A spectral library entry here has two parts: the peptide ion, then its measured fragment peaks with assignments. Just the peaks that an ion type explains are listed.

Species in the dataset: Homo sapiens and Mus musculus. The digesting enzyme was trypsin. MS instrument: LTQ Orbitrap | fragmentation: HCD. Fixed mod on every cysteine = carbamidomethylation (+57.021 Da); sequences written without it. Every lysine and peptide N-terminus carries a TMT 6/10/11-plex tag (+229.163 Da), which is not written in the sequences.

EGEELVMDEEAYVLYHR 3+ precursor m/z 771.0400
110.071: 8% "imm. H";
136.075: 15% "imm. Y";
158.092: 3% "y1-NH3";
175.119: 24% "y1";
217.081: 6% "int. DE-CO";
219.079: 3% "int. MD-CO";
230.170: 9% "intact tag";
235.107: 4% "int. AY";
235.144: 3% "int. YV-CO";
241.081: 4% "int. EE-H2O";
245.076: 11% "int. DE";
247.074: 10% "int. MD";
259.092: 4% "int. EE";
263.138: 3% "int. YV";
295.151: 11% "y2-NH3";
301.129: 7% "int. YH";
312.177: 9% "y2";
334.176: 3% "int. AYV";
346.142: 3% "int. VMD";
359.212: 5% "b1";
374.119: 5% "int. DEE";
376.117: 5% "int. MDE";
414.213: 3% "int. LYH";
416.234: 4% "b2";
445.156: 3% "int. DEEA";
458.214: 6% "y3-NH3";
475.241: 13% "y3";
517.281: 4% "a3";
545.276: 24% "b3";
571.297: 3% "y4-NH3";
588.324: 20% "y4";
646.323: 17% "a4";
674.318: 100% "b4";
687.392: 16% "y5";
759.407: 17% "a5";
787.402: 83% "b5";
850.454: 19% "y6";
858.475: 6% "a6";
886.470: 39% "b6";
921.492: 16% "y7";
1017.511: 6% "b7";
1050.534: 9% "y8";
1132.537: 12% "b8";
1179.576: 6% "y9";
1180.579: 7% "y9 13C";
1261.577: 3% "b9";
1294.600: 7% "y10";
1295.605: 10% "y10 13C";
1425.643: 6% "y11";
1426.644: 8% "y11 13C"
Confidence: confident

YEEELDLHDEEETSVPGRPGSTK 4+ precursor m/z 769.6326
110.071: 46% "imm. H";
223.155: 3% "int. LH-CO";
230.170: 36% "intact tag";
241.081: 3% "int. EE-H2O";
245.076: 5% "int. DE";
251.150: 7% "int. LH";
253.093: 15% "int. HD";
259.092: 5% "int. EE";
311.182: 5% "int. PGR";
364.124: 4% "int. HDE-H2O";
365.238: 3% "a1";
366.177: 5% "int. DLH";
374.119: 3% "int. DEE";
376.276: 11% "y1";
382.135: 3% "int. HDE";
393.233: 8% "b1";
506.292: 3% "y8-NH3^2+";
514.806: 14% "y8^2+";
522.276: 12% "b2";
607.855: 6% "y10^2+";
621.376: 4% "y4";
623.323: 5% "a3";
651.318: 17% "b3";
658.378: 11% "y11^2+";
687.323: 8% "b9^2+";
718.428: 26% "y5";
722.900: 9% "y12^2+";
751.845: 5% "b10^2+";
752.364: 8% "a4";
780.360: 34% "b4";
787.421: 8% "y13^2+";
816.365: 3% "b11^2+";
842.936: 5% "y14-H2O^2+";
851.942: 12% "y14^2+";
865.451: 3% "a5";
893.444: 11% "b5";
909.456: 18% "y15^2+";
914.523: 3% "y7-NH3";
977.986: 4% "y16^2+";
990.460: 3% "b6-H2O";
1008.471: 100% "b6";
1011.577: 10% "y8-NH3";
1028.604: 15% "y8";
1093.560: 4% "a7";
1121.554: 20% "b7";
1315.750: 3% "y11"
Confidence: confident

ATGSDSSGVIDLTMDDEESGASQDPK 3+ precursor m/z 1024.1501
157.097: 2% "int. GV";
201.123: 3% "int. ID-CO";
205.100: 3% "int. TM-CO";
216.097: 2% "int. SQ";
217.081: 2% "int. ES";
229.118: 3% "int. ID";
230.170: 21% "intact tag";
231.061: 2% "int. DD";
233.095: 2% "int. TM";
245.076: 3% "int. DE";
259.092: 1% "int. EE";
273.212: 2% "a1";
301.207: 5% "b1";
312.155: 3% "int. DLT-H2O";
330.165: 3% "int. DLT";
331.124: 2% "int. SQD";
341.145: 1% "int. QDP";
348.122: 2% "int. TMD";
360.103: 2% "int. DDE";
362.101: 2% "int. MDD";
376.275: 11% "y1";
402.254: 4% "b2";
459.276: 3% "b3";
463.149: 2% "int. TMDD";
473.328: 100% "y2";
546.308: 3% "b4";
588.355: 5% "y3";
661.334: 20% "b5";
716.412: 2% "y4";
730.358: 2% "b6-H2O";
748.366: 7% "b6";
803.444: 7% "y5";
807.403: 3% "a7";
817.387: 2% "b7-H2O";
835.398: 8% "b7";
864.424: 2% "a8";
874.409: 4% "b8-H2O";
874.482: 2% "y6";
892.419: 42% "b8";
931.504: 3% "y7";
963.493: 13% "a9";
973.476: 2% "b9-H2O";
991.487: 27% "b9";
1018.535: 3% "y8";
1104.572: 8% "b10";
1201.587: 2% "b11-H2O";
1219.597: 23% "b11";
1332.681: 4% "b12";
1415.717: 2% "b13-H2O"
Confidence: confident

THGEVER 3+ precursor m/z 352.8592
110.071: 100% "imm. H";
112.087: 6% "imm. R-NH3";
158.092: 18% "y1-NH3";
159.076: 10% "int. GE-CO";
167.093: 3% "int. HG-CO";
175.119: 71% "y1";
187.071: 16% "int. GE";
195.088: 4% "int. HG";
201.123: 14% "int. EV-CO";
229.118: 9% "int. EV";
230.170: 61% "intact tag";
234.642: 28% "b2^2+";
263.153: 7% "b3^2+";
286.140: 5% "int. GEV";
286.151: 4% "y2-H2O";
287.135: 13% "y2-NH3";
303.223: 27% "a1";
304.162: 16% "y2";
327.674: 4% "b4^2+";
331.218: 40% "b1";
386.203: 3% "y3-NH3";
403.230: 23% "y3";
440.282: 3% "a2";
468.277: 4% "b2";
514.262: 7% "y4-H2O";
525.298: 4% "b3";
532.272: 7% "y4";
589.294: 27% "y5";
654.341: 3% "b4"
Confidence: confident

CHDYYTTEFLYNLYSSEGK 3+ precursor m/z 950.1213
120.081: 17% "imm. F";
136.075: 60% "imm. Y";
185.092: 12% "int. TT-H2O";
200.139: 8% "int. NL-CO";
203.102: 7% "int. TT";
228.134: 6% "int. NL";
230.170: 42% "intact tag";
231.097: 11% "int. TE";
277.118: 6% "int. EF";
278.113: 17% "int. YN";
321.647: 64% "b3^2+";
362.206: 5% "a1";
376.276: 17% "y1";
378.166: 8% "int. TEF";
390.201: 16% "b1";
391.197: 11% "int. LYN";
403.179: 79% "b4^2+";
433.298: 63% "y2";
484.710: 46% "b5^2+";
499.265: 6% "a2";
526.229: 52% "b6-H2O^2+";
527.260: 17% "b2";
535.234: 19% "b6^2+";
544.330: 5% "y3-H2O";
562.340: 22% "y3";
576.752: 39% "b7-H2O^2+";
585.758: 8% "b7^2+";
641.274: 43% "b8-H2O^2+";
642.286: 100% "b3";
649.372: 36% "y4";
650.280: 33% "b8^2+";
718.394: 6% "y5-H2O";
723.813: 9% "b9^2+";
724.315: 10% "b9^2+ 13C";
736.404: 67% "y5";
777.356: 10% "a4";
805.350: 65% "b4";
881.456: 5% "y6-H2O";
899.468: 52% "y6";
940.419: 15% "a5";
968.414: 44% "b5";
1012.552: 12% "y7";
1051.451: 15% "b6-H2O";
1069.462: 13% "b6";
1126.595: 11% "y8";
1152.498: 8% "b7-H2O";
1281.539: 6% "b8-H2O";
1289.656: 7% "y9";
1299.550: 19% "b8";
1446.618: 7% "b9"
Confidence: confident

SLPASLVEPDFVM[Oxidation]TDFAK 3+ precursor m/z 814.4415
120.081: 28% "imm. F";
185.092: 13% "int. PD-CO";
201.123: 6% "int. SL";
213.087: 63% "int. PD";
229.118: 6% "int. VE";
230.170: 78% "intact tag";
238.118: 6% "int. PAS-H2O";
249.090: 6% "int. M[Oxidation]T";
256.129: 6% "int. PAS";
317.202: 23% "b1";
360.155: 36% "int. PDF";
369.213: 6% "int. LPAS";
376.276: 93% "y1";
402.292: 15% "a2";
430.287: 61% "b2";
447.313: 46% "y2";
459.223: 7% "int. PDFV";
570.382: 6% "a4";
594.382: 60% "y3";
598.376: 27% "b4";
657.412: 12% "a5";
667.398: 47% "b5-H2O";
685.408: 100% "b5";
709.408: 34% "y4";
770.497: 20% "a6";
780.481: 22% "b6-H2O";
798.492: 87% "b6";
810.455: 43% "y5";
869.564: 6% "a7";
893.492: 45% "y6-CH4SO";
897.560: 48% "b7";
957.491: 13% "y6";
992.561: 15% "y7-CH4SO";
998.608: 7% "a8";
1026.603: 61% "b8";
1139.628: 6% "y8-CH4SO";
1238.681: 9% "b10";
1351.708: 13% "y10-CH4SO"
Confidence: confident